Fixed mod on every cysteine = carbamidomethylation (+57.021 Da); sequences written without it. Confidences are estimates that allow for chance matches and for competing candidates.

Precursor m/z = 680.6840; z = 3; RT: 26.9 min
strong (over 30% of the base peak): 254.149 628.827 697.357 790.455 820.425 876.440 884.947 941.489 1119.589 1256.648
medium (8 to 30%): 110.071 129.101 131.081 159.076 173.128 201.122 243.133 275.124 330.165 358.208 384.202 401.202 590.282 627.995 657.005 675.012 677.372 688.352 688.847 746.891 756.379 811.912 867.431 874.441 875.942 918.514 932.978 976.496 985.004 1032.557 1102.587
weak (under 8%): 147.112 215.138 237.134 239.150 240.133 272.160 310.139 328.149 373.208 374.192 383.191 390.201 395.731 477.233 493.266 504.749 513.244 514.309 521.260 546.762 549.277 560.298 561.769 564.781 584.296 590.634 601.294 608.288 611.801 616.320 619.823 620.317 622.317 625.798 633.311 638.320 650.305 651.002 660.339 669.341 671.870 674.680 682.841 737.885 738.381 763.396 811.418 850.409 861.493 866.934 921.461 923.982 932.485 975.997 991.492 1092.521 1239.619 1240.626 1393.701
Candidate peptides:
  ASLEFVHHSNGALYRPNK (65%)
  ASIEFVHHSNGALYRPNK (35%)
Mass alone cannot separate the I and L versions.
Ions assigned, taking the likeliest candidate:
110.071,H immonium
129.101,y1-18
131.081,y2^2
147.112,y1
159.076,b2
173.128,internal SL-28
201.122,internal SL
215.138,internal LE-28
237.134,internal VH
243.133,internal LE
254.149,b3-18
272.160,b3
275.124,internal HH
330.165,internal SLE
358.208,y3
373.208,a4
374.192,internal VHH
383.191,b4-18
384.202,internal FVH
390.201,internal LEF
395.731,y6^2
401.202,b4
477.233,internal SLEF
504.749,b9^2
513.244,internal EFVH
514.309,y4
521.260,internal FVHH
560.298,y10^2
561.769,b10^2
590.282,b11^2
619.823,y11-18^2
620.317,y11-17^2
625.798,b12^2
627.995,y16^3
628.827,y11^2
657.005,y17^3
660.339,y5-17
674.680,p-18^3
675.012,p-17^3
677.372,y5
688.352,y12-18^2
688.847,y12-17^2
697.357,y12^2
737.885,y13-18^2
738.381,y13-17^2
746.891,y13^2
790.455,y6
811.418,y14-18^2
811.912,y14-17^2
820.425,y14^2
861.493,y7
875.942,y15-18^2
876.440,y15-17^2
884.947,y15^2
918.514,y8
921.461,b8
932.485,y16-18^2
932.978,y16-17^2
941.489,y16^2
975.997,y17-18^2
976.496,y17-17^2
985.004,y17^2
1032.557,y9
1119.589,y10
1239.619,y11-17
1240.626,y11-17 iso1
1256.648,y11
1393.701,y12

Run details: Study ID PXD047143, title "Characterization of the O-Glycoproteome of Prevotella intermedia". The sample originates from Prevotella intermedia ATCC 25611 = DSM 20706. Proteins were digested with trypsin. The experiment used Orbitrap Fusion Lumos as its mass spectrometer.